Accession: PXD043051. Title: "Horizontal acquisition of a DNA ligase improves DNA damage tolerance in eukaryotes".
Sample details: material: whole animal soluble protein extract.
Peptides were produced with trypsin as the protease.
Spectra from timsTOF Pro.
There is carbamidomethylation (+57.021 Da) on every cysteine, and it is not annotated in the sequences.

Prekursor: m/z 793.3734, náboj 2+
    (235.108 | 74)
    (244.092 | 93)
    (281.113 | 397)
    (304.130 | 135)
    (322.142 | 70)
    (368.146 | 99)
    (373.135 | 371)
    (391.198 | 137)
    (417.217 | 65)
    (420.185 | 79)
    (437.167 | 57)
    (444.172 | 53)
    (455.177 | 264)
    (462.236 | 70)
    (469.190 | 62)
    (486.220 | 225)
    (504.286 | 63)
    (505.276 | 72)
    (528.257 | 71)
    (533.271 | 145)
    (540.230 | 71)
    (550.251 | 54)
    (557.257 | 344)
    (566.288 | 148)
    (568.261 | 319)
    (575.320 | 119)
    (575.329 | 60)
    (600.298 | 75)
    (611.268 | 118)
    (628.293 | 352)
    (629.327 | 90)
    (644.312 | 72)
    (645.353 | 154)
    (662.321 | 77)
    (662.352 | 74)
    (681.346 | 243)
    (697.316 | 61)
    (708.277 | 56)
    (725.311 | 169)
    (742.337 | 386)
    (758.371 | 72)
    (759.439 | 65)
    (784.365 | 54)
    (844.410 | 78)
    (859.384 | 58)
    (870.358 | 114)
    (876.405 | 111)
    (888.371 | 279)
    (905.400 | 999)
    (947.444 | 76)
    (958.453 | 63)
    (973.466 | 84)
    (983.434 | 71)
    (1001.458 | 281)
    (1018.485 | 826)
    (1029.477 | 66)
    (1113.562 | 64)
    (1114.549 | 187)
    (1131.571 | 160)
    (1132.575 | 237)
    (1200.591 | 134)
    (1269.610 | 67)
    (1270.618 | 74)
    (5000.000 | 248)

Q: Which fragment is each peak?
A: 281.113 is y2+; 368.146 is y3+; 455.177 is y4+; 568.261 is y5+; 681.346 is y6+; 844.410 is y7+; 958.453 is y8+; 244.092 is b2+; 373.135 is b3+; 486.220 is b4+; 557.257 is b5+; 628.293 is b6+; 742.337 is b7+; 905.400 is b8+; 1018.485 is b9+; 1131.571 is b10+; 437.167 is y4-H2O+; 550.251 is y5-H2O+; 469.190 is b4-NH3+; 540.230 is b5-NH3+; 611.268 is b6-NH3+; 725.311 is b7-NH3+; 888.371 is b8-NH3+; 1001.458 is b9-NH3+; 1113.562 is b10-H2O+; 1114.549 is b10-NH3+; 1200.591 is b11-H2O+; 600.298 is a6+; 784.365 is prec-H2O++; 235.108 is internal SF; 304.130 is internal SSF-H2O; 322.142 is internal SSF; 391.198 is internal NYL; 420.185 is internal AANY; 462.236 is internal ANYL

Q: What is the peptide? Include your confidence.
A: NEELAANYLLSSFD (secure, 99%)

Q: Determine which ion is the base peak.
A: Ion b8+ is the peak at m/z 905.400: the first 8 residues (NEELAANY), charge 1+.

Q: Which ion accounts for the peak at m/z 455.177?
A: That's y4+ at m/z 455.177, in other words the last 4 residues (SSFD), charge 1+.

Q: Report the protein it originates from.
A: UV excision repair protein RAD23 (EDS130_LOCUS26414, A0A814XUU5, Adineta ricciae), residues 377 to 390 (other genes whose proteins hold it: 9).